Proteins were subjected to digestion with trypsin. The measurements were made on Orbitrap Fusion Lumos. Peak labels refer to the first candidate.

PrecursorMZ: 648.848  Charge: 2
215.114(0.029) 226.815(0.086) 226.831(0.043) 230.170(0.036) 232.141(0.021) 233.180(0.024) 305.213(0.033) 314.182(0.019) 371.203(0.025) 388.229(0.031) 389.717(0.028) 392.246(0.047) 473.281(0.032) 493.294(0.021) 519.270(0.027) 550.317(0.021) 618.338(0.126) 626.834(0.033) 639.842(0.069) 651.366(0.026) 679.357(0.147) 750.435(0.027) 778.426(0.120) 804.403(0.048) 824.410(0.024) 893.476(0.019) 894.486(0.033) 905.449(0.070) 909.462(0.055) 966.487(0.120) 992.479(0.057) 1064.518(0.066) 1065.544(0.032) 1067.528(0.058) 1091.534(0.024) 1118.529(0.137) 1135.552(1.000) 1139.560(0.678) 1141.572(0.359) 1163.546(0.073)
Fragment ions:
y2: 232.14
y4: 388.23
y5: 519.27
y6: 618.34
y8: 804.40
y9: 905.45
b1: 392.25
b2: 493.29
b3: 550.32
b4: 679.36
b5: 778.43
b6: 909.46
b7: 966.49
y2-NH3: 215.11
y3-NH3: 314.18
y4-NH3: 371.20
a4: 651.37
a5: 750.44
precursor-H2O++: 639.84
tag ion: 305.21
Sequence: [TMTpro]-STGEVMGVGR 0.99
Modified residues: a TMTpro tag on the N-terminus | Matched intensity: 28% | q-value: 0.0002